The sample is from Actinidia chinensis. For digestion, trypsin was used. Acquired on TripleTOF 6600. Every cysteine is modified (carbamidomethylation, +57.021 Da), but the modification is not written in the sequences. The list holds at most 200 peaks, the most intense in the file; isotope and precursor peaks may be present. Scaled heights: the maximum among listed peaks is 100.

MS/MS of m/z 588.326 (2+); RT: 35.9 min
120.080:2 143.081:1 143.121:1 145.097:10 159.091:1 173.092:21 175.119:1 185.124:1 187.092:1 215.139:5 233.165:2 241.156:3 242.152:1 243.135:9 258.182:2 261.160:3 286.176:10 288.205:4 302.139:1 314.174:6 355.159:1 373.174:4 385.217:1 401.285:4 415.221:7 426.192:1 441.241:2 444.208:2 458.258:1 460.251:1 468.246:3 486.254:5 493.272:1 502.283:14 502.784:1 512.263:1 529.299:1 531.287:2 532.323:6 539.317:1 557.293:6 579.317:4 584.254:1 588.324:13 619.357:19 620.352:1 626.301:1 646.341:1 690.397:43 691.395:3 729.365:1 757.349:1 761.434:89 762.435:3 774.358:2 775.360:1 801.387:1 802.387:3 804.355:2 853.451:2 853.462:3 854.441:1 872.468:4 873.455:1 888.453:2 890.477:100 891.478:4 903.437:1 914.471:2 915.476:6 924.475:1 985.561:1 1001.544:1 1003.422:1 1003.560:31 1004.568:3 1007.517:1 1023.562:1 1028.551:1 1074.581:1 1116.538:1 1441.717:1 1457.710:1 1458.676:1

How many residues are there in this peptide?
It has 11 residues.

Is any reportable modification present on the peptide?
None to report.

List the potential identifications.
TAIEAASMLLR (confidence 99%)

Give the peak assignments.
175.12 (y1+) | 288.21 (y2+) | 401.29 (y3+) | 532.32 (y4+) | 619.36 (y5+) | 690.40 (y6+) | 761.43 (y7+) | 890.48 (y8+) | 1003.56 (y9+) | 502.28 (y9++) | 1074.58 (y10+) | 173.09 (b2+) | 286.18 (b3+) | 415.22 (b4+) | 486.25 (b5+) | 557.29 (b6+) | 888.45 (b9+) | 1001.54 (b10+) | 872.47 (y8-H2O+) | 873.46 (y8-NH3+) | 985.56 (y9-H2O+) | 493.27 (y9-H2O++) | 468.25 (b5-H2O+) | 757.35 (b8-H2O+) | 145.10 (a2+) | 258.18 (a3+) | 458.26 (a5+) | 529.30 (a6+) | 579.32 (prec-H2O++) | 588.32 (prec++) | 143.08 (AA internal) | 215.14 (IE-CO internal) | 243.14 (IE internal) | 502.78 (y9++ isotope) | 691.40 (y6+ isotope) | 762.44 (y7+ isotope) | 891.48 (y8+ isotope) | 1004.57 (y9+ isotope)

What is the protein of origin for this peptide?
T-complex protein 1 subunit gamma (CEY00_Acc18148, A0A2R6QGP9), residues 499 to 509 (not unique: other genes encoding it, 1).